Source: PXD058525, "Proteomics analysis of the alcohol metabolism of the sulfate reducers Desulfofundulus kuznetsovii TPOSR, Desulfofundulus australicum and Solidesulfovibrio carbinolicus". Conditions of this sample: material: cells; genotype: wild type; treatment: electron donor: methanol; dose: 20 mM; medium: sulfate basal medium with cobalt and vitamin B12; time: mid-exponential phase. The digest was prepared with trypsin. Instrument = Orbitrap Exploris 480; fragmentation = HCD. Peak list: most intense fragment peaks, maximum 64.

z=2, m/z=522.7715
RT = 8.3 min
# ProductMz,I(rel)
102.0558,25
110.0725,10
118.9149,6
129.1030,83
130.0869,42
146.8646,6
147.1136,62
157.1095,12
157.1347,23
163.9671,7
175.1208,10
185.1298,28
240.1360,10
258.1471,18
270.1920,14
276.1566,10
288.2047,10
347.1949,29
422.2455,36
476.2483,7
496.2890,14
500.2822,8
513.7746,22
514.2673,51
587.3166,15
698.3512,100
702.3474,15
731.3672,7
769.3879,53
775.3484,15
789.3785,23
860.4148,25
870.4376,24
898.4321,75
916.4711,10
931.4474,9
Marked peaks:
ion	m/z
b6	698.3512
y1-H2O	129.1030
b8	898.4321
y1	147.1136
b7	769.3879
y1-NH3	130.0869
y3	347.1949
immonium E	102.0558
a8	870.4376
y2-H2O	258.1471
y7	775.3484
b4	496.2890
b2	270.1920
y2	276.1566
b4-NH3²⁺	240.1360
Call: RLPESDAEK (prob. 99%)
PTMs: none | Chemical formula: C43H73N13O17 | Precursor mass error: +3.5 ppm | Cleavages seen: 5 of 8 | Neutral mass: 1043.528 Da | Order not fixed by the main ion series: R1-L2, P3-E4, S5-D6